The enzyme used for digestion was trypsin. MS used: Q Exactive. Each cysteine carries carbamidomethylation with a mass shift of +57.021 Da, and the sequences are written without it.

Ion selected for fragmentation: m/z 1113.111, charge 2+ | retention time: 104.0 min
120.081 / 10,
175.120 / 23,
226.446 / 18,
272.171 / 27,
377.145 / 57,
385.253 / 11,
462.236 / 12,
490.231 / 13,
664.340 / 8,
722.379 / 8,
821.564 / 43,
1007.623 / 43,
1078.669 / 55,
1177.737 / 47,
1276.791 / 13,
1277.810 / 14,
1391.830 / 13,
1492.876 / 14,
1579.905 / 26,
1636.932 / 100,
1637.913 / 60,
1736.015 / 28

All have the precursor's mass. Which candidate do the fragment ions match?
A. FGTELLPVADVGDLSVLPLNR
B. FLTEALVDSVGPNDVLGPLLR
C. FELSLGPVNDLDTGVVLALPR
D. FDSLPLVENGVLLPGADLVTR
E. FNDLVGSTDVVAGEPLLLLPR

Choice E, FNDLVGSTDVVAGEPLLLLPR. Tally of matched b and y ions: 1 for A, 1 for B, 3 for C, 1 for D and 15 for E.

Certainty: very strong
Fragment ions: imm(F) at 120.081 | y1 at 175.120 | y2 at 272.171 | b3 at 377.145 | y3 at 385.253 | a4 at 462.236 | b4 at 490.231 | y7 at 821.564 | y9 at 1007.623 | y10 at 1078.669 | y11 at 1177.737 | y12 at 1276.791 | y13 at 1391.830 | y14 at 1492.876 | y15 at 1579.905 | y16 at 1636.932 | y17 at 1736.015